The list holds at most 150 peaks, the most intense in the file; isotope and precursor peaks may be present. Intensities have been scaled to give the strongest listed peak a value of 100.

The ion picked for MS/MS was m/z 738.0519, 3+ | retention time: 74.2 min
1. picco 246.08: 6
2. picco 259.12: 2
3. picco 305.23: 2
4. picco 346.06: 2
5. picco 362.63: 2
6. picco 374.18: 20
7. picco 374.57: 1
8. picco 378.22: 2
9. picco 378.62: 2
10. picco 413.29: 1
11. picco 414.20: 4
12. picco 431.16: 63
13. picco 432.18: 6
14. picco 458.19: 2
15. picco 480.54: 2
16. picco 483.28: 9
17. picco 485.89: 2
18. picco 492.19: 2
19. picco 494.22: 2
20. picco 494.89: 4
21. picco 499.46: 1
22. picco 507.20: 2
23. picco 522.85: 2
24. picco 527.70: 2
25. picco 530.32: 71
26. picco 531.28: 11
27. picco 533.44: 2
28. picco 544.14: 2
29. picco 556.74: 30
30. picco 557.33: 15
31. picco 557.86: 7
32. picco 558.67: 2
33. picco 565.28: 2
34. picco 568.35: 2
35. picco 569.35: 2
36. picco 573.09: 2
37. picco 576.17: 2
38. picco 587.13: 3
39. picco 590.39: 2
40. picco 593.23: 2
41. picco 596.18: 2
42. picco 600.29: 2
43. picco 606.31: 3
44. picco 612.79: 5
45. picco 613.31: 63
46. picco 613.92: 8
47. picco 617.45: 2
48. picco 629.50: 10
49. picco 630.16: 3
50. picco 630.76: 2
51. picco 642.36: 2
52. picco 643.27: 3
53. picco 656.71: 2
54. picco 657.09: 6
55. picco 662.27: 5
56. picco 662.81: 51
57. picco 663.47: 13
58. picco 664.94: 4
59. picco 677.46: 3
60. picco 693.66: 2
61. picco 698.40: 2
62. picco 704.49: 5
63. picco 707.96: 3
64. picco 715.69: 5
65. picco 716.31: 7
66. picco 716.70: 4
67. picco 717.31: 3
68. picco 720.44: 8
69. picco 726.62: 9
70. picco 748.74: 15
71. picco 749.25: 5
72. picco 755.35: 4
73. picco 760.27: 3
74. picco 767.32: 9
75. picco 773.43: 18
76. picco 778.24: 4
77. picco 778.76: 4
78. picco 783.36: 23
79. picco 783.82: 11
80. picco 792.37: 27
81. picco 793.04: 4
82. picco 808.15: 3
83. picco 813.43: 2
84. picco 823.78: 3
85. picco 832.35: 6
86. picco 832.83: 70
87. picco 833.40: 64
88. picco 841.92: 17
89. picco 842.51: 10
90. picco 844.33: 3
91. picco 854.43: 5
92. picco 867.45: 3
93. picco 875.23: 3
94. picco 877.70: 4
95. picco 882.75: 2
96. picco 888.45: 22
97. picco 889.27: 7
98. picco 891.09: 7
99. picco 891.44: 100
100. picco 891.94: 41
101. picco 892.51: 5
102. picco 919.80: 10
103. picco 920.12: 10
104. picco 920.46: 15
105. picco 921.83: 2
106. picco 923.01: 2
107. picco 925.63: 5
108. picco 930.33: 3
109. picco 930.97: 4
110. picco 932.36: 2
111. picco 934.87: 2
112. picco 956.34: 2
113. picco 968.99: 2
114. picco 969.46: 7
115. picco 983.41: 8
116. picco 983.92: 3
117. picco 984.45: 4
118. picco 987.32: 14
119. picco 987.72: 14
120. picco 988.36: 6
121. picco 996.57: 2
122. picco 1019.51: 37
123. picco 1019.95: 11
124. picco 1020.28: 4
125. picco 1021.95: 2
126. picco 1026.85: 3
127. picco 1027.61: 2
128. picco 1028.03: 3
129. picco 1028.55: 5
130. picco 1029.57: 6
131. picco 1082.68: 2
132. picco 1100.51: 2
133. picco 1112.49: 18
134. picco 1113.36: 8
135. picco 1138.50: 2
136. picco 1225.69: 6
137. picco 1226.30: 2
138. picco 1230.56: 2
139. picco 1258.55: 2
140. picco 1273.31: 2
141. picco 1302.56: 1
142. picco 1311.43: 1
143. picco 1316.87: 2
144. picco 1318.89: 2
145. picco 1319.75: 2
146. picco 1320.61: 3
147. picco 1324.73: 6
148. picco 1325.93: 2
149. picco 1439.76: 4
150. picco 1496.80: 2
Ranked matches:
  (tmtpro)-DLYASEEIVDGSVVGQAR - very strong
PTMs: a TMTpro tag on the N-terminus; Calculated mass: 2211.1344 Da; Cleavages seen: 15 of 17; Protein match: PNPLA domain-containing protein (KY5_6746c, A0A291QJW7); Residues: 233-250; Protein's organism: Streptomyces formicae; Neutral mass: 2211.134 Da
Matched peaks:
246.08	y2
374.18	y3
414.20	y4-NH3
431.16	y4
432.18	y4 iso1
530.32	y5
531.28	y5 iso1
533.44	b2
556.74	b7++
613.31	b8++
629.50	y6
662.81	b9++
716.31	y7
748.74	b11++
767.32	b4
773.43	y8
783.36	b12-H2O++
792.37	b12++
832.83	b13-H2O++
841.92	b13++
854.43	b5
888.45	y9
889.27	y9 iso1
891.44	b14++
920.46	b15++
983.41	b6
1019.51	b17++
1100.51	y11
1112.49	b7
1113.36	b7 iso1
1225.69	b8
1324.73	b9
1325.93	b9 iso1
1439.76	b10

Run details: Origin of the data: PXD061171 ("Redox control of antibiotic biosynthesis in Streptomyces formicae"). Species sampled: Streptomyces formicae. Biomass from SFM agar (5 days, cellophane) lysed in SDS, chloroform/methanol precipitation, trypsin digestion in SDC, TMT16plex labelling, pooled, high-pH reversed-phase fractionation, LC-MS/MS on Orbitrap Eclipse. Sample details: material: whole-cell biomass; medium: SFM agar; time: 5 days growth. Protein cleavage by trypsin. Instrument: Orbitrap Eclipse; fragmentation: CID. The fragment scans are low resolution (about ±0.5 m/z).